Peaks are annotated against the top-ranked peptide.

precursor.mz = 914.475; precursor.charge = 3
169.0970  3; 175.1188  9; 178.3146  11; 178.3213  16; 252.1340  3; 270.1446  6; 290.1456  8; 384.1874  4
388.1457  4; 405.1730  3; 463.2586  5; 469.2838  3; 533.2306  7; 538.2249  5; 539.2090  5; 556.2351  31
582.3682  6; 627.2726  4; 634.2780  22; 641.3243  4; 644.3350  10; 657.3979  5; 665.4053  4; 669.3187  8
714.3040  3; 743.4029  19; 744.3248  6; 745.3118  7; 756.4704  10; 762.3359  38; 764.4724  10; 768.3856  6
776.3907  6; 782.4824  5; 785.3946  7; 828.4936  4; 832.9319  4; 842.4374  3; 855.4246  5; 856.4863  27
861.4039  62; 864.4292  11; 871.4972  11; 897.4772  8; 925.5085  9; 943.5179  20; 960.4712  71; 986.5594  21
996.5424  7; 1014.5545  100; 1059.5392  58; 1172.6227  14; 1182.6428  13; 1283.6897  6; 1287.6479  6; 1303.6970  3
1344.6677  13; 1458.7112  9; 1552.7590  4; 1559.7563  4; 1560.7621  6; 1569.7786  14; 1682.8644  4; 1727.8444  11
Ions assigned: internal AP (169.0970), y1 (175.1188), internal PAT-H2O (252.1340), internal PAT (270.1446), y2 (290.1456), internal PATN (384.1874), y3-NH3 (388.1457), y3 (405.1730), b9-H2O++ (463.2586), y4 (533.2306), internal PATNGD (556.2351), y5 (634.2780), b6 (644.3350), b7 (743.4029), y6-H2O (744.3248), y6-NH3 (745.3118), y6 (762.3359), b16-H2O++ (776.3907), b16++ (785.3946), a8 (828.4936), b17-H2O++ (832.9319), y16-H2O++ (855.4246), b8 (856.4863), y7 (861.4039), y16++ (864.4292), b9-H2O (925.5085), b9 (943.5179), y8 (960.4712), a10 (986.5594), b10-H2O (996.5424), b10 (1014.5545), y9 (1059.5392), y10 (1172.6227), b12 (1182.6428), b13 (1283.6897), y11 (1287.6479), y12 (1344.6677), y13 (1458.7112), b16-NH3 (1552.7590), y14 (1559.7563), y14 isotope (1560.7621), b16 (1569.7786), b17 (1682.8644), y16 (1727.8444)
Top hit: ARVTSEVLSAPATNGDIVVVQTQDDR (confident, 99%)
Bonds covered: 19 of 25; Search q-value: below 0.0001; Neutral mass: 2740.403 Da

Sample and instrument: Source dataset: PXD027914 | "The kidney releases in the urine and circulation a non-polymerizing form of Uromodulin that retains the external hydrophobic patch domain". Recorded for this sample: organism: Homo sapiens; method: Orbitrap Fusion Lumos, trypsin digest, EThcD. The digestion used trypsin. Fragmentation mode: HCD.